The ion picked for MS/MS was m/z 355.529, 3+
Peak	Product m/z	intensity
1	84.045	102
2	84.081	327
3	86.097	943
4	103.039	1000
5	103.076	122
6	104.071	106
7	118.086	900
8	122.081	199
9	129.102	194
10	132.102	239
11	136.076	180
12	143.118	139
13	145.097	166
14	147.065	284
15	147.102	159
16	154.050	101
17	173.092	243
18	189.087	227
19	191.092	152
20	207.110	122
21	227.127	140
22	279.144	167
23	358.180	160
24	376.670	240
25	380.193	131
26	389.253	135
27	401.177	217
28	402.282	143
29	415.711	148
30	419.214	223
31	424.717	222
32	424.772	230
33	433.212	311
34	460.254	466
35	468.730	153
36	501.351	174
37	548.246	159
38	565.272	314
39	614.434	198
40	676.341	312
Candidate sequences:
* REDFKTAVV (confidence 0.99)
PTMs: none | Calculated mass: 1063.5662 Da | Cleavages seen: 5 of 8 | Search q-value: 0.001 | Observed mass: 1063.565 Da
Fragment matches: 84.045 is imm. E-H2O; 84.081 is imm. K-NH3; 118.086 is y1; 380.193 is b6-H2O++; 401.177 is b3; 415.711 is b7-H2O++; 424.717 is b7++; 548.246 is b4; 676.341 is b5

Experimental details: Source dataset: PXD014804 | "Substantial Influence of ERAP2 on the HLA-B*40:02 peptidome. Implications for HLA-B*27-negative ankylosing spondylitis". Sample: Homo sapiens. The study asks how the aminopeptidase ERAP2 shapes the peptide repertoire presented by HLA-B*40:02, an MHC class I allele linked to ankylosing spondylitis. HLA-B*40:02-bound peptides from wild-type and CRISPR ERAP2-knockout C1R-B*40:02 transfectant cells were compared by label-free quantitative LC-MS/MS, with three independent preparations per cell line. Experimental condition: strain: HMy2.C1R transfected with HLA-B*40:02; material: B lymphoblastoid cells; extract: HLA class I-bound peptides (W6/32 immunoaffinity, acid elution). Note that the peptides were measured with no protease digestion. Run on Q Exactive, fragmented with HCD.